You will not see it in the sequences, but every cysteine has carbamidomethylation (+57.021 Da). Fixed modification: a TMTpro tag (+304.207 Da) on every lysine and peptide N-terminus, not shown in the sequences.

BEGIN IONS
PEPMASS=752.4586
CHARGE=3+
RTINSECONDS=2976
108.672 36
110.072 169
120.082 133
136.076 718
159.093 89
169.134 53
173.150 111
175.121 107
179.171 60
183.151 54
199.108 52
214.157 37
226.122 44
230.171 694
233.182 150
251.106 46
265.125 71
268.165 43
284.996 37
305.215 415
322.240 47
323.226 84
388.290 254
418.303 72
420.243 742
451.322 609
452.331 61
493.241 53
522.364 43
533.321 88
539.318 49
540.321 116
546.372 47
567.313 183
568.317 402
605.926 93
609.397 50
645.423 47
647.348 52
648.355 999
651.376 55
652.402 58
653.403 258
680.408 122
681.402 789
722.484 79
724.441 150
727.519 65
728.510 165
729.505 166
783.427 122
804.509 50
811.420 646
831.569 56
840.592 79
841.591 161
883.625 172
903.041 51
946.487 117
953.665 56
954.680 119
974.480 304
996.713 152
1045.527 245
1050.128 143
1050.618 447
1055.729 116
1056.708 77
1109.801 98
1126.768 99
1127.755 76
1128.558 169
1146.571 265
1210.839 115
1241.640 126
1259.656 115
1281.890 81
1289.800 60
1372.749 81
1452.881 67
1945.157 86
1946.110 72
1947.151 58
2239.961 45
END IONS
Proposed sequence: DLDYYATLLKK
Estimated confidence: firm, 99%
Also possible: -
Formula: C87[13C]21H174N16[15N]6O28
Precursor error: +6.4 ppm
Cleavages seen: 9 of 10
Species: Mus musculus
What each peak is:
ion	m/z
b3	648.355
b1	420.243
imm Y	136.076
b4	811.420
y1	451.322
tag ion	305.215
b5	974.480
b7	1146.571
b6	1045.527
y2	883.625
b7-H2O	1128.558
y3	996.713
b8-H2O	1241.640
a4	783.427
a5	946.487
b8	1259.656
y5	1210.839
y4	1109.801
y5++	605.926
b9	1372.749
y6	1281.890
y8++	804.509

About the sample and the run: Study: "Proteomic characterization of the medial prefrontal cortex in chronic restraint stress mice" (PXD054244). Material from Mus musculus was analysed. Sample details: material: medial prefrontal cortex. The digestion used trypsin. The data come from Orbitrap Fusion Lumos.